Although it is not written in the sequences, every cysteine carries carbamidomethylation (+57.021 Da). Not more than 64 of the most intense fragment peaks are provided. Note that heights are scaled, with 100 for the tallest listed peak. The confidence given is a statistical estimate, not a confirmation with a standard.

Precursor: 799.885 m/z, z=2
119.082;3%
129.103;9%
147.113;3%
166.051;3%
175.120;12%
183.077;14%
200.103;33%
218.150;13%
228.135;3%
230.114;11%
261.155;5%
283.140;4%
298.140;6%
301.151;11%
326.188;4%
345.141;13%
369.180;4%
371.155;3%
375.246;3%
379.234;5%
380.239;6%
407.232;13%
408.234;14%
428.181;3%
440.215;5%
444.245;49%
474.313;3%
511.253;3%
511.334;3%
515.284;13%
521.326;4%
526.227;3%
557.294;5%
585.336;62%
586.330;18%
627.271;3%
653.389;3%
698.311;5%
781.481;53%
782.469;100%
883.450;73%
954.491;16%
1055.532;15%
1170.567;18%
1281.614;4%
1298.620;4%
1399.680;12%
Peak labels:
y1 +K 147.113
y2 +A 218.150
y4 +PE 444.245
y5 +A 515.284
y9 883.450
y10 +A 954.491
y11 +T 1055.532
y12 +D 1170.567
y13 +Q 1298.620
y14 +T 1399.680
b2 +AQ 200.103
b3 +T 301.151
y1-18 129.103
b2-17 183.077
b3-18 283.140
b5-18 526.227
b6-18 627.271
b7-18 698.311
internal QT 230.114
internal PAE 298.140
internal TQD 345.141
internal APAE 369.180
internal PAEAA 440.215
Suggested sequence: AQTQDTAPAEAAPEAK
Certainty: 99%
Next best: nothing close
Molecular formula: C66H107N19O27
Calculated monoisotopic mass: 1597.7584 Da
Intensity explained: 50%
Backbone bonds with an ion: 10 of 15
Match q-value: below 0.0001
Protein: Probable cytosol aminopeptidase (pepA, Q1D2K4)
Protein positions: 504-519
Taxon: Myxococcus xanthus
Observed mass: 1597.755 Da
Order taken from the database: A1-Q2, P8-A11, P13-E14

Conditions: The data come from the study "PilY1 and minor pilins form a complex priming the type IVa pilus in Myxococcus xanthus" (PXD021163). Sample source (organism): Myxococcus xanthus DK 1622. Conditions of this sample: strain: DK1622 derivative. Proteolysis: trypsin. Acquisition was done on Q Exactive.